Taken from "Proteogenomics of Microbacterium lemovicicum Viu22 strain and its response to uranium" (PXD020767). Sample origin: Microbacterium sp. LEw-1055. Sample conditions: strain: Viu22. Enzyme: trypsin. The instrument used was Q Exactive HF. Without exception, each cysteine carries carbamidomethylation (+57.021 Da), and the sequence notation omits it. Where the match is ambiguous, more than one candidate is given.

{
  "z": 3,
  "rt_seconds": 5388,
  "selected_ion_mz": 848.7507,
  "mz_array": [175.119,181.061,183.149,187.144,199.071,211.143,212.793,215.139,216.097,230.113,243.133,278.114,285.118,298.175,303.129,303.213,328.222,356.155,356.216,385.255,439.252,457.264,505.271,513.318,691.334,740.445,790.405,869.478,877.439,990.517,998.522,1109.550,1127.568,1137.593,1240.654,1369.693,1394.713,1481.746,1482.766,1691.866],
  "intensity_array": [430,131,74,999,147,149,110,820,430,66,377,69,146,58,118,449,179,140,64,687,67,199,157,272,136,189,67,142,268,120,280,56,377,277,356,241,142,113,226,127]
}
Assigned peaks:
175.12	y1
199.07	b2-17
216.10	b2
230.11	int(SAA)
278.11	int(YGG)
285.12	b3-18
298.18	int(PLS)
303.13	b3
303.21	y2
356.16	b4-18
505.27	y4
691.33	y6
790.41	y7
877.44	y8
990.52	y9
1137.59	y10
1394.71	y13
1481.75	y14
Candidate peptides:
1. SQSAAYGGMPLSGTVFISVADSDKR: very strong
Elemental formula: C109H174N30O38S
Calculated monoisotopic mass: 2543.2326 Da
Precursor mass error: -0.9 ppm
Bonds covered: 12 of 24
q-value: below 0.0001
Likely also present: TILELEEENIQPLR (2+, m/z 848.96): b2 215.14, b3 328.22, y3 385.26, b4 457.26, y6 740.45, y7 869.48, y8 998.52, y9 1127.57, y10 1240.65, y11 1369.69